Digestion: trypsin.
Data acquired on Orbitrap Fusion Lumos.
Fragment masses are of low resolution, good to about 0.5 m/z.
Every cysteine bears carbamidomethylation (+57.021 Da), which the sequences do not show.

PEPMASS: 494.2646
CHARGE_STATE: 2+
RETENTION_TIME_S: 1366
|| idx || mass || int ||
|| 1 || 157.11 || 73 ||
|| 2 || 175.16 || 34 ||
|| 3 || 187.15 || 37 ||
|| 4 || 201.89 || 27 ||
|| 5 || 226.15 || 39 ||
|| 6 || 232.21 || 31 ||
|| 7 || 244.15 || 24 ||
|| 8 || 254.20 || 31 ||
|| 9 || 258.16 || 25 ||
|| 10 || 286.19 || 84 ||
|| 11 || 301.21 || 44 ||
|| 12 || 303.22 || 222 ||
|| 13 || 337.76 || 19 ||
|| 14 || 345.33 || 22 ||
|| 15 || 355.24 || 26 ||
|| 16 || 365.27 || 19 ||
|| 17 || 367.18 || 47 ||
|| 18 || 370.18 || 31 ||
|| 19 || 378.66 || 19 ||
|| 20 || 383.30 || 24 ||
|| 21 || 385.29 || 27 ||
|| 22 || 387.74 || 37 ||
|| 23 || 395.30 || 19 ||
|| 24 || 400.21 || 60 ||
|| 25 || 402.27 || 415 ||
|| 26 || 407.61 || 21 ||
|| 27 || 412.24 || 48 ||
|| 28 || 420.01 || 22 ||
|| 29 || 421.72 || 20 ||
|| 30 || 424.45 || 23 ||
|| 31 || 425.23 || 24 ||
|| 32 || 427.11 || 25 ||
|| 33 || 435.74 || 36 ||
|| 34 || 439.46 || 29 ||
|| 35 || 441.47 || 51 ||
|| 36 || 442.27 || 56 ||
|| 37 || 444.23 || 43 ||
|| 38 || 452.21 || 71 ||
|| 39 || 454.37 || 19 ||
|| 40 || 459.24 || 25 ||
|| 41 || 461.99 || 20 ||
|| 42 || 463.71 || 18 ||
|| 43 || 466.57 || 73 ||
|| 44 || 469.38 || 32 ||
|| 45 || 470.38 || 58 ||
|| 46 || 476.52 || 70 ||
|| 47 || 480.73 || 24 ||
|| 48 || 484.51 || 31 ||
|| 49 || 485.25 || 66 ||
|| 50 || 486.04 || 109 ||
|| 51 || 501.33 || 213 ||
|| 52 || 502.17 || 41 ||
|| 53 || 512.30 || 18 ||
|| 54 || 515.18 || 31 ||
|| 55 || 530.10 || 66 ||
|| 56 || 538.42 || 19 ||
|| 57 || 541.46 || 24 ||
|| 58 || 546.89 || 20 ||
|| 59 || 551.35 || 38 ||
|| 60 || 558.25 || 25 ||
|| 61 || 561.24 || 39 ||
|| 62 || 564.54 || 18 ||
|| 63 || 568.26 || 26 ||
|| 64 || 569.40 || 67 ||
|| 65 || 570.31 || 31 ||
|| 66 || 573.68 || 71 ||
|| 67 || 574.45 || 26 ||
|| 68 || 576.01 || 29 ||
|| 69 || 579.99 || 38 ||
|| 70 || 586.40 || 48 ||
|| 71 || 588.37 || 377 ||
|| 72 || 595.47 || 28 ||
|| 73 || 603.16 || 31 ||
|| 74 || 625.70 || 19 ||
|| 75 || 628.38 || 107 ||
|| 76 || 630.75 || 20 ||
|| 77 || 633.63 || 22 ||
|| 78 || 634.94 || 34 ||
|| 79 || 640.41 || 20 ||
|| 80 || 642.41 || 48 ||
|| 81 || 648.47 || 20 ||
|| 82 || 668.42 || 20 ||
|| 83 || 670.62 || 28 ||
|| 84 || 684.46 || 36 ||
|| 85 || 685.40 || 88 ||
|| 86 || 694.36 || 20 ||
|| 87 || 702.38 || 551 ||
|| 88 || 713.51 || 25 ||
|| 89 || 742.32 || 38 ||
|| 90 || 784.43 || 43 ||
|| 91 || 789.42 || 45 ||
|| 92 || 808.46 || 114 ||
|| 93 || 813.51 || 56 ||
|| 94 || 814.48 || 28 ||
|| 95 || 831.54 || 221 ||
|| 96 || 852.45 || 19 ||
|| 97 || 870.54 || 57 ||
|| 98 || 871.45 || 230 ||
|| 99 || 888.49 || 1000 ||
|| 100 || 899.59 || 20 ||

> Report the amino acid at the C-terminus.
R = arginine.

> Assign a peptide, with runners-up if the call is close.
  VGENSVVGAR (near certain)

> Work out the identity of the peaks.
175.16 is y1, 258.16 is a3, 286.19 is b3, 303.22 is y3, 385.29 is y4-NH3, 400.21 is b4, 402.27 is y4, 501.33 is y5, 502.17 is y5 M+1, 568.26 is b6-H2O, 586.40 is b6, 588.37 is y6, 685.40 is b7, 702.38 is y7, 742.32 is b8, 831.54 is y8, 871.45 is y9-NH3, 888.49 is y9

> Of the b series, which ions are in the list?
b3, b4, b6, b7 and b8.

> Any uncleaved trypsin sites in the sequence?
Missed cleavages: none.